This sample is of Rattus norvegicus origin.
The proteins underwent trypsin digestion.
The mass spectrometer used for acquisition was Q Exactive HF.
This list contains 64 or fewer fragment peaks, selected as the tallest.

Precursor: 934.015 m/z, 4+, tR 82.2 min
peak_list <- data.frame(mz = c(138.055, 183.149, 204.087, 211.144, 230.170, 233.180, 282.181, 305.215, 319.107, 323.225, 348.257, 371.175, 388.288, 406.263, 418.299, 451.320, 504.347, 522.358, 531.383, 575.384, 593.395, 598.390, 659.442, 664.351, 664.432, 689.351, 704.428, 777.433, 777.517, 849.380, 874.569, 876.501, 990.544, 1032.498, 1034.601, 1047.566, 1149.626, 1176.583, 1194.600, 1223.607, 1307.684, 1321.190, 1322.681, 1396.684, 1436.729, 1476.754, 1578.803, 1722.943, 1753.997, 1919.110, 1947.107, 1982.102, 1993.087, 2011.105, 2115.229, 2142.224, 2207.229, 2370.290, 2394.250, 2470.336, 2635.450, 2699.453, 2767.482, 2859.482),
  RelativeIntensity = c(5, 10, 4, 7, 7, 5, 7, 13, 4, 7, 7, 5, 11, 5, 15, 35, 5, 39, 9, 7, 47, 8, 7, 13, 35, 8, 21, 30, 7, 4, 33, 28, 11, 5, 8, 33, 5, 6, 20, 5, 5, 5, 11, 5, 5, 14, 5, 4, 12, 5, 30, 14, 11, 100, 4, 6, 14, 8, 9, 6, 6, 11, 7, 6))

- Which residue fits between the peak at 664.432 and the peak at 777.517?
  A difference of 113.085 is observed; it matches leucine or isoleucine (L/I), residue mass 113.084.

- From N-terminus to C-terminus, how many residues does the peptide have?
  Residue count: 26.

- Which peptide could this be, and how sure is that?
  [+304.2071]-TEEIVNGM[+15.9949]IEAAK[+304.2071]PVYTLDC[+57.0215]PLAAAK[+304.2071]
Confidence: 99%

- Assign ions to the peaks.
  - internal-PL-28, 183.149
- internal-PL, 211.144
- internal-PLA, 282.181
- cleaved tag, 305.215
- internal-NGM[+15.9949], 319.107
- internal-C[+57.0215]PL, 371.175
- b1, 406.263
- y1, 451.320
- y2-18, 504.347
- y2, 522.358
- y3-18, 575.384
- y3, 593.395
- b3, 664.351
- y4, 664.432
- internal-PVYTLD, 689.351
- internal-EAAK[+304.2071], 704.428
- b4, 777.433
- y5, 777.517
- y6, 874.569
- b5, 876.501
- b6, 990.544
- y7, 1034.601
- b7, 1047.566
- y8, 1149.626
- b8-18, 1176.583
- b8, 1194.600
- b9, 1307.684
- b10, 1436.729
- b12, 1578.803
- y13, 1722.943
- b13-64, 1947.107
- b13-18, 1993.087
- b13, 2011.105
- b15, 2207.229
- b16, 2370.290
- b19-64, 2635.450
- b19, 2699.453
- b20, 2859.482

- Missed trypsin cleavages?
  Zero.